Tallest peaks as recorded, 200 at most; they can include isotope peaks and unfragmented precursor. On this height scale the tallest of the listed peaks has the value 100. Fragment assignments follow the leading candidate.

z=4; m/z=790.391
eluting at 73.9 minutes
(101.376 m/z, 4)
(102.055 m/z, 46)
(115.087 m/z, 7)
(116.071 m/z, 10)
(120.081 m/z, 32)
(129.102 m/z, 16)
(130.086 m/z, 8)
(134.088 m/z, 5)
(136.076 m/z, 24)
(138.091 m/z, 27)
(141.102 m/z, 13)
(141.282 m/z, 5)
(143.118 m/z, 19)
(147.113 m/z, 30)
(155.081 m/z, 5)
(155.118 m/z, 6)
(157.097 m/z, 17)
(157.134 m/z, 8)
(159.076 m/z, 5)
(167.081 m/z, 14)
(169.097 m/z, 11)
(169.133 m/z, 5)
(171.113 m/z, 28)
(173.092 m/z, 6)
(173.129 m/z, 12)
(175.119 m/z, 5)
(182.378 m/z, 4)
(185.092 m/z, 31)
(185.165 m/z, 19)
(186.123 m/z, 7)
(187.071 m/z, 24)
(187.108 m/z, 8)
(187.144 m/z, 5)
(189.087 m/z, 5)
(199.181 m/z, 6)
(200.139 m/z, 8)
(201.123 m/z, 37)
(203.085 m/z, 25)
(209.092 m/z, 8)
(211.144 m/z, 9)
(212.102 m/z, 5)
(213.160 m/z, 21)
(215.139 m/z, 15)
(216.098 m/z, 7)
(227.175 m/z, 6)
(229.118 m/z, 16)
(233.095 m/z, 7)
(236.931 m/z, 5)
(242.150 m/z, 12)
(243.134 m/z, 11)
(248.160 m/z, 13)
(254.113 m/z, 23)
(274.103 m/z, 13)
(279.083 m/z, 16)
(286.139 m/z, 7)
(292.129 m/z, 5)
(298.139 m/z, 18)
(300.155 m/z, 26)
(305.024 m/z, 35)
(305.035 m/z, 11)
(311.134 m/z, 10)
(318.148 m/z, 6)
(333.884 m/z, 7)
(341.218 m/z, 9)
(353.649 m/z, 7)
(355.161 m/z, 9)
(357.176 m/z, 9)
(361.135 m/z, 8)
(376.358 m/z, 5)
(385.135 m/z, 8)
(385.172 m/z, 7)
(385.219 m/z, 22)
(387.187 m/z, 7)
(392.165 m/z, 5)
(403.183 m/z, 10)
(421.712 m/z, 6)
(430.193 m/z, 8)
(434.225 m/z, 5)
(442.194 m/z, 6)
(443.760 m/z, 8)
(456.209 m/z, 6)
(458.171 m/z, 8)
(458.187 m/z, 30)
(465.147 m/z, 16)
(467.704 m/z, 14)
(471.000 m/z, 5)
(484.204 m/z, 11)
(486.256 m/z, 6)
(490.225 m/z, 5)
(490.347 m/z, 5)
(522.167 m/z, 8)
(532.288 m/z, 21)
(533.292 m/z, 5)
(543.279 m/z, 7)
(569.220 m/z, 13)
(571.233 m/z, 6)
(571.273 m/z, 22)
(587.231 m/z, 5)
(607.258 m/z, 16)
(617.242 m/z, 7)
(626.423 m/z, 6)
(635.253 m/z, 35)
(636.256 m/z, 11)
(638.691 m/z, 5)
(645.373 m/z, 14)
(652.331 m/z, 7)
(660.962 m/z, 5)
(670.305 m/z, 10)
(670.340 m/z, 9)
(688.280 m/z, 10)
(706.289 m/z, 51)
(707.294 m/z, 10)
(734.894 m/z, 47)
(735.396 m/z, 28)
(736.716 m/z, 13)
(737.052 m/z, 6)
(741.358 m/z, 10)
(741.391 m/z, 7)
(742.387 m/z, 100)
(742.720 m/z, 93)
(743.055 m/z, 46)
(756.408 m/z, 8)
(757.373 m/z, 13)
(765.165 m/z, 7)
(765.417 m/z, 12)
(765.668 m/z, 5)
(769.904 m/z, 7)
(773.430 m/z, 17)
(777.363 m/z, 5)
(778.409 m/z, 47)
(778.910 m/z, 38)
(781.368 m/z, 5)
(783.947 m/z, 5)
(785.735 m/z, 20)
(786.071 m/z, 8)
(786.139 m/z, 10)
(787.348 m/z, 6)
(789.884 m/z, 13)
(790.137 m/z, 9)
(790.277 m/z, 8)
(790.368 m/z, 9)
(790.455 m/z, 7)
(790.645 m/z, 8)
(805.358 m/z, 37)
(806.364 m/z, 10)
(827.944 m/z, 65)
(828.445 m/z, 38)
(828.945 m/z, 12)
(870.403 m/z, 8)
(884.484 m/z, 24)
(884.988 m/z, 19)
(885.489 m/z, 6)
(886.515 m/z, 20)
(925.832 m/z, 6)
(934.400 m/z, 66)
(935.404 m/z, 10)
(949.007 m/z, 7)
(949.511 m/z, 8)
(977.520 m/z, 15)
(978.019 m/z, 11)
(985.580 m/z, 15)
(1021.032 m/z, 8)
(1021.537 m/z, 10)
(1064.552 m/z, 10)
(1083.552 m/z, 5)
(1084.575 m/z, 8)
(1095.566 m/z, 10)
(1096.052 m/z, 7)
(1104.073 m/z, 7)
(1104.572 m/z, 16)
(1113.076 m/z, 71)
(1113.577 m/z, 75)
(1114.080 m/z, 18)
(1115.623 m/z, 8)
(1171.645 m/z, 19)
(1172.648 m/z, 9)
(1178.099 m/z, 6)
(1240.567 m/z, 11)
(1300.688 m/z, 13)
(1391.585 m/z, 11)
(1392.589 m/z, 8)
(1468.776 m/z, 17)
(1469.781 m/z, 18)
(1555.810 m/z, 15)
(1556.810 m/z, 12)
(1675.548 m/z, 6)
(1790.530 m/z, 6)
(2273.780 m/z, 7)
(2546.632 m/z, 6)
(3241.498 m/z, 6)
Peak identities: 102.055 is imm. E, 116.071 is y(2)-NH3^2+, 120.081 is imm. F, 129.102 is y(1)-H2O, 130.086 is y(1)-NH3, 141.102 is internal PA-CO, 143.118 is internal GI-CO, 147.113 is y(1), 157.097 is internal PS-CO, 159.076 is internal GE-CO, 167.081 is internal PS-H2O, 169.097 is internal PA, 171.113 is internal GI, 185.092 is internal PS, 185.165 is internal IV-CO, 187.071 is internal GE, 187.108 is internal VS, 201.123 is internal VE-CO, 213.160 is internal IV, 215.139 is internal EI-CO, 229.118 is internal VE, 242.150 is internal IQ, 243.134 is internal EI, 248.160 is y(2), 274.103 is internal SGE, 279.083 is b(2), 286.139 is internal GEV, 298.139 is internal PAE, 300.155 is internal EGI, 341.218 is internal VIQ, 355.161 is internal PAEG, 357.176 is internal GEGI, 361.135 is internal SSGE, 385.172 is internal SPAE, 385.219 is y(3), 387.187 is internal SGEI, 443.760 is y(7)^2+, 458.171 is b(5)-CH4SO, 458.187 is internal PSSGE, 465.147 is b(4), 484.204 is internal PAEGE, 522.167 is b(5), 532.288 is y(4), 533.292 is y(4) 13C, 571.273 is internal PSSGEI, 607.258 is a(6), 617.242 is b(6)-H2O, 635.253 is b(6), 636.256 is b(6) 13C, 645.373 is y(5), 688.280 is b(7)-H2O, 706.289 is b(7), 707.294 is b(7) 13C, 734.894 is y(13)^2+, 735.396 is y(13)^2+ 13C, 741.358 is b(8)-CH4SO, 742.387 is y(21)^3+, 742.720 is y(21)^3+ 13C, 743.055 is y(21)^3+ 13C2, 756.408 is y(6)-NH3, 773.430 is y(6), 777.363 is a(8), 778.409 is y(14)^2+, 778.910 is y(14)^2+ 13C, 786.139 is parent-NH3^4+, 787.348 is b(8)-H2O, 805.358 is b(8), 806.364 is b(8) 13C, 827.944 is y(15)^2+, 828.445 is y(15)^2+ 13C, 828.945 is y(15)^2+ 13C2, 870.403 is b(9)-CH4SO, 884.484 is y(16)^2+, 884.988 is y(16)^2+ 13C, 885.489 is y(16)^2+ 13C2, 886.515 is y(7), 934.400 is b(9), 935.404 is b(9) 13C, 949.007 is y(17)^2+, 949.511 is y(17)^2+ 13C, 977.520 is y(18)^2+, 978.019 is y(18)^2+ 13C, 985.580 is y(8), 1021.032 is y(19)^2+, 1021.537 is y(19)^2+ 13C, 1064.552 is y(20)^2+, 1104.073 is y(21)-H2O^2+, 1104.572 is y(21)-NH3^2+, 1113.076 is y(21)^2+, 1113.577 is y(21)^2+ 13C, 1114.080 is y(21)^2+ 13C2, 1171.645 is y(10), 1172.648 is y(10) 13C, 1300.688 is y(11), 1391.585 is b(14), 1392.589 is b(14) 13C, 1468.776 is y(13), 1469.781 is y(13) 13C, 1555.810 is y(14), 1556.810 is y(14) 13C
Likeliest peptide: M(+15.99)MGEGIAVEPSSGEIVSPAEGEVIQIFHTK [0.75] or MM(+15.99)GEGIAVEPSSGEIVSPAEGEVIQIFHTK [0.25]
Positional isomers that this scan does not fully resolve.
Neutral mass: 3157.535 Da

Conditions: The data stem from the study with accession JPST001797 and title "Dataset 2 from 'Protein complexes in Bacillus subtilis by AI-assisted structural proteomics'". organism=Bacillus subtilis subsp. subtilis str. 168. Conditions of this sample: strain: 168; material: cell debris (insoluble fraction); treatment: in-cell crosslinking with DSSO; fraction: SCX 3, SEC 6. Protease for the digest: trypsin. MS/MS acquired on Q Exactive HF.